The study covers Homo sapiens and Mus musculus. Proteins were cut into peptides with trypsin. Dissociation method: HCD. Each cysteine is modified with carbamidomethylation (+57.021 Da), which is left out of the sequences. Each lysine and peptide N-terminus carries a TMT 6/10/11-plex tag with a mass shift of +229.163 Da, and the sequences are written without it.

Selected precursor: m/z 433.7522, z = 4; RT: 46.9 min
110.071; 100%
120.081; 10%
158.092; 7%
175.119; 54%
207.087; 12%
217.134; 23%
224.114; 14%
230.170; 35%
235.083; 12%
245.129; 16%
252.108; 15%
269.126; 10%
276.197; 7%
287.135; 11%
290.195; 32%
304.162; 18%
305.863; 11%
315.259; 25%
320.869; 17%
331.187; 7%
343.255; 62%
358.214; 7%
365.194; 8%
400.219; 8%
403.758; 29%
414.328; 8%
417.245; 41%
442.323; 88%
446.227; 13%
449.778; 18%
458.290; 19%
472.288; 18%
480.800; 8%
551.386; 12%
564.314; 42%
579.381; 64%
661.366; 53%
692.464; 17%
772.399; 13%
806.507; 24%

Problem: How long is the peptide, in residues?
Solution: Residues: 12.

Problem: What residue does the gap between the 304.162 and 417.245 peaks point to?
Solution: For a gap of 113.083, the match is leucine or isoleucine (L/I), with residue mass 113.084.

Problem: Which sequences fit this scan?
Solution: IVHINHQPFLER
Certainty: 99%

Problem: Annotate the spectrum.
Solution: 110.07 Imm-H; 120.08 Imm-F; 158.09 y1-NH3+; 175.12 y1+; 217.13 int. PF-CO; 224.11 int. NH-CO; 230.17 cleaved tag; 245.13 int. PF; 252.11 int. NH; 287.14 y2-NH3+; 290.20 b3++; 304.16 y2+; 315.26 a1+; 331.19 y5++; 343.26 b1+; 358.21 int. PFL; 365.19 int. HIN; 400.22 y3-NH3+; 403.76 b5++; 414.33 a2+; 417.25 y3+; 442.32 b2+; 472.29 b6++; 551.39 a3+; 564.31 y4+; 579.38 b3+; 661.37 y5+; 692.46 b4+; 772.40 y6-NH3+; 806.51 b5+

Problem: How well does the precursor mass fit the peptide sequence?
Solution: That is an error of +0.8 ppm, since the calculated m/z is 433.7519.